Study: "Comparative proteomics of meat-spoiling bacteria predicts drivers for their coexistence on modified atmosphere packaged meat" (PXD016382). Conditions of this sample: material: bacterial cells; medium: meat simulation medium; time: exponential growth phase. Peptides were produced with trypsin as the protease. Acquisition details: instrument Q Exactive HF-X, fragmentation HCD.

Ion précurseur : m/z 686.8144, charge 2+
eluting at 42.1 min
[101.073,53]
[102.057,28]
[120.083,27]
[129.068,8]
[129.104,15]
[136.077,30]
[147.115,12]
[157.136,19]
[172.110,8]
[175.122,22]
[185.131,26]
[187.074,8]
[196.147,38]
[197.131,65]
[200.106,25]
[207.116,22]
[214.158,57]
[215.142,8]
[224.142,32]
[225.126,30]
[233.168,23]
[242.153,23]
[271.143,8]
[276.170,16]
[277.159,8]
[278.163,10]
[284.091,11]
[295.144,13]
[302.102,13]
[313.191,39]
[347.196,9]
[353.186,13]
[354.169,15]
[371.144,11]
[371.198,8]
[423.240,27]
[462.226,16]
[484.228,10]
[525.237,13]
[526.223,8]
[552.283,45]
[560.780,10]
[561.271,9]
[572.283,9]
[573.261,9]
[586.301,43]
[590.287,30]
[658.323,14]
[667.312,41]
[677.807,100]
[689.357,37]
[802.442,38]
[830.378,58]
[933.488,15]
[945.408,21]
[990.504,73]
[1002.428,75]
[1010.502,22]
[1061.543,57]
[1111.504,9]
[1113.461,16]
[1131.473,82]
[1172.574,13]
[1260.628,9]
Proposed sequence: QLEGDYDEFTR [firm, 99%]
Modified residues: none | Chemical formula: C59H85N15O23 | Monoisotopic mass: 1371.5943 Da | Backbone bonds with an ion: 9 of 10 | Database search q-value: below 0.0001 | Observed mass: 1371.614 Da
Peak annotations:
y1	175.122
y2	276.170
y3	423.240
y4	552.283
y5	667.312
y6	830.378
y7	945.408
y8	1002.428
y9	1131.473
b2	242.153
b3	371.198
y9-18	1113.461
b2-18	224.142
b2-17	225.126
b3-18	353.186
b3-17	354.169
b5-18	525.237
b5-17	526.223
a1	101.073
a2	214.158
prec-18(2+)	677.807
EG internal	187.074
EGD-18 internal	284.091
EGD internal	302.102
E immonium	102.057
F immonium	120.083
Y immonium	136.077
Likely interfering peptide: IAQAGMLVQDAEK (2+), giving y1 147.115, b2 185.131, b3 313.191, y3 347.196, y4 462.226, y5 590.287, y6 689.357, y7 802.442, y8 933.488, y9 990.504, y10 1061.543